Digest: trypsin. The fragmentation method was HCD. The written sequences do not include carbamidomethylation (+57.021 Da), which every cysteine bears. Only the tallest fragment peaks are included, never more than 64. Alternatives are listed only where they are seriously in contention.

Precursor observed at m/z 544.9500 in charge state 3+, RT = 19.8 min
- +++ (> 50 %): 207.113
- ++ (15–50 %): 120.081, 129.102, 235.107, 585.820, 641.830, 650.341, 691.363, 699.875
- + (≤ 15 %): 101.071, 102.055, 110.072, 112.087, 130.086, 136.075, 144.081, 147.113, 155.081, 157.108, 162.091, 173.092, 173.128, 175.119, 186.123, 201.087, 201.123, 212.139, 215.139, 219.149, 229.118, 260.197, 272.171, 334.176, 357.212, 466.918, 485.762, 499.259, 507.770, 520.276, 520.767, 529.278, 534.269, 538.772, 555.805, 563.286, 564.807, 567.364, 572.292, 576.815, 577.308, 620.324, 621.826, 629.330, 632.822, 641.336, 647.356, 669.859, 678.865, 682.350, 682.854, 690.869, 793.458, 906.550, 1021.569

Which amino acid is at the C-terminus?
Arginine [R].

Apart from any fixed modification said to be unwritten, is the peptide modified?
None.

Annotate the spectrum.
175.12 y_1 +R, 272.17 y_2 +P, 357.21 y_5²⁺ +RER, 485.76 y_8²⁺ +GAE, 529.28 y_9²⁺ +S, 585.82 y_10²⁺ +L, 650.34 y_11²⁺ +E, 699.88 y_12²⁺ +V, 466.92 y_12³⁺, 235.11 b_2 +SF, 334.18 b_3 +V, 538.77 b_10²⁺, 157.11 y_1-H2O, 520.28 y_9-H2O²⁺, 520.77 y_9-NH3²⁺, 576.82 y_10-H2O²⁺, 577.31 y_10-NH3²⁺, 641.34 y_11-H2O²⁺, 641.83 y_11-NH3²⁺, 690.87 y_12-H2O²⁺, 691.36 y_12-NH3²⁺, 207.11 a_2, 173.09 int. AE-CO, 173.13 int. LS-CO, 201.09 int. AE, 201.12 int. LS, 229.12 int. VE, 102.06 immonium E, 112.09 immonium R-NH3, 120.08 immonium F

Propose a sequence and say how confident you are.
{"SFVELSGAERERPR": 0.90}